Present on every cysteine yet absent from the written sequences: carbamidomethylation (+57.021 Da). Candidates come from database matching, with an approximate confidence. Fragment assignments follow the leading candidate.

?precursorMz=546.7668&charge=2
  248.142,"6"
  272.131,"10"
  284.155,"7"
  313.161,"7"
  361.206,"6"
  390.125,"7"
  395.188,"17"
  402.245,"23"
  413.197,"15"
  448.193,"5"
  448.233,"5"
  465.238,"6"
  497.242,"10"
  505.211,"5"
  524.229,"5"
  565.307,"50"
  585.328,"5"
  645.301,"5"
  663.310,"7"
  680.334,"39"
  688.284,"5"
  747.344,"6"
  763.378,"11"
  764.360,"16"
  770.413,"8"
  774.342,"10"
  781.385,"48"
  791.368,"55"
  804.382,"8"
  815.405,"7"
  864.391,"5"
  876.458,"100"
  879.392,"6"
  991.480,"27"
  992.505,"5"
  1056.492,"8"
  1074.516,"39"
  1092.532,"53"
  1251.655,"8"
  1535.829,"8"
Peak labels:
* 395.188 = b4-H2O
* 402.245 = y3
* 413.197 = b4
* 565.307 = y4
* 663.310 = y5-NH3
* 680.334 = y5
* 763.378 = y6-H2O
* 764.360 = y6-NH3
* 781.385 = y6
* 804.382 = b7
* 876.458 = y7-H2O
* 991.480 = y8
* 1092.532 = precursor
Putative IDs:
* TD(-18.01)LTDYLNR (very weak)
* TDLT(-18.01)DYLNR (very weak)
The fragments leave the site open.
Neutral mass: 1091.519 Da

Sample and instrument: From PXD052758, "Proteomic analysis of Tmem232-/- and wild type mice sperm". Source species: Mus musculus. Sperm lysed in 8 M urea with protease inhibitors, sonicated, BCA-quantified, trypsin-digested, TMT-labelled; UPLC coupled to timsTOF Pro; MaxQuant search against UniProt mouse. Sample conditions: material: sperm from caudal epididymis; time: 8 weeks old; multiplexed genotypes: Tmem232 knockout and wild type. The digest was prepared with trypsin. Analysis was carried out on timsTOF Pro. Multiply charged fragments may be listed at their singly charged m/z, since the data were charge-deconvoluted.